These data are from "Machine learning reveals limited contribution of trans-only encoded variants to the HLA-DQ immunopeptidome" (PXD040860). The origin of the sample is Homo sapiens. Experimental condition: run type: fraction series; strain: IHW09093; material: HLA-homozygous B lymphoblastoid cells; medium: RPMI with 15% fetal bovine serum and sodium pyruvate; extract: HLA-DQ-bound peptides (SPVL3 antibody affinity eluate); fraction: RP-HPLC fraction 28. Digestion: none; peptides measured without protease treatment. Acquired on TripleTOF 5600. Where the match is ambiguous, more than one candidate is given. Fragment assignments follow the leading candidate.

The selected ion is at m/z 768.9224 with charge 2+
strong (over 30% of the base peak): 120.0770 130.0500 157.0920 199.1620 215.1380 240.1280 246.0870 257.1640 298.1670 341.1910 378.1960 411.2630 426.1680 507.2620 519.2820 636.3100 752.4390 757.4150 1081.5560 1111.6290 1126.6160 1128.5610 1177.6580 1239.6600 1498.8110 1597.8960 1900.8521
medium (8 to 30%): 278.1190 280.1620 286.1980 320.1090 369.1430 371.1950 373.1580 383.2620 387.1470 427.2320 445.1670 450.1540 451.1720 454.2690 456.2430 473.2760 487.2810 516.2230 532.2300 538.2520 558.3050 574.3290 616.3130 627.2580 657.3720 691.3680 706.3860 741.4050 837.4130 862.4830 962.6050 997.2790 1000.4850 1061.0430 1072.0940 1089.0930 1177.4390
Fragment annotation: y2 +MQ = 278.12; y4 +KT = 507.26; y5 +E = 636.31; y7 +LI = 862.48; y9 +YT = 1126.62; y10 +L = 1239.66; b4 = 411.26; b5 +Y = 574.33; y1-NH3 = 130.05; y8-H2O^2 = 473.28; b3-H2O = 280.16; b6-H2O = 657.37; a4 = 383.26
Assignment: SPLLYTLIEKTMQ
Match confidence: 99%
Mods: none | Formula: C70H117N15O21S | Theoretical neutral mass: 1535.8269 Da | Precursor mass error: +2.2 ppm | Backbone bonds with an ion: 7 of 12 | Protein's organism: Homo sapiens | Neutral mass: 1535.830 Da | Residues whose order the peaks leave open: S1-L3, K10-T11, M12-Q13